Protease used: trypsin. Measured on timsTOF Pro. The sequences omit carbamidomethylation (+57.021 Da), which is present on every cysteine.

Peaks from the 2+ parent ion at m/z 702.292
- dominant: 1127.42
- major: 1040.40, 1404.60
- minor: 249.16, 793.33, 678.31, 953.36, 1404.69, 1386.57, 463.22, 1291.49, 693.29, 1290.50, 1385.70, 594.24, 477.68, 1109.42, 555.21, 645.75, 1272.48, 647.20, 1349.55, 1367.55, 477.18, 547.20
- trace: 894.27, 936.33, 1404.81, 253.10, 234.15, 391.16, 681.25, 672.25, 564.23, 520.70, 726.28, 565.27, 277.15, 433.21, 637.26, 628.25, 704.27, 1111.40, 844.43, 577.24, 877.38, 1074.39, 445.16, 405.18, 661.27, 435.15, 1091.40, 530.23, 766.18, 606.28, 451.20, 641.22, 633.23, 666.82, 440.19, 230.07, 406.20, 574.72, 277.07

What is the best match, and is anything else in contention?
LYSSCDNTNDSK
Reliability: 99%
Next best: nothing close

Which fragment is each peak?
y2 234.15, a2 249.16, b2 277.15, b4-H2O 433.21, y4 463.22, y8²⁺ 477.18, y9²⁺ 520.70, y10-H2O²⁺ 555.21, y11²⁺ 645.75, y6-NH3 661.27, y6 678.31, precursor-H2O²⁺ 693.29, b6 726.28, y7 793.33, y8-NH3 936.33, y8 953.36, y9 1040.40, y10-H2O 1109.42, y10 1127.42, y11-H2O 1272.48, y11 1290.50, y11 iso1 1291.49